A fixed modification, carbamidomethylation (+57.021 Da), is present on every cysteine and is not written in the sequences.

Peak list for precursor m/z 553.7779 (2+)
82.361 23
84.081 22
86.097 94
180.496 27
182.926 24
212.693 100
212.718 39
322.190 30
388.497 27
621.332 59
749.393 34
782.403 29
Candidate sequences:
  EDLQEK[+42.0106]FR | 90%
PTMs: acetylation on K6
Molecular formula: C48H75N13O17
Theoretical neutral mass: 1105.5404 Da
Error: +0.8 ppm
Intensity explained: 43%
Cleavages seen: 3 of 7
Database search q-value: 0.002
Protein: Carbonyl reductase [NADPH] 3 (Cbr3, Q8K354)
Location: 152-159
Organism: Mus musculus
Precursor neutral mass: 1105.541 Da
Order not fixed by the main ion series: E1-L3, E5-K6, F7-R8
Identified fragments:
- immonium L/I, 86.097
- y2, 322.190
- y4, 621.332
- y5, 749.393

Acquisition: Derived from Mus musculus. Sample conditions: strain: 3T3-L1; material: differentiating adipocyte cells; extract: acetyl-lysine peptide immunoaffinity enrichment. Proteins were subjected to digestion with trypsin. Analysis was carried out on Q Exactive HF.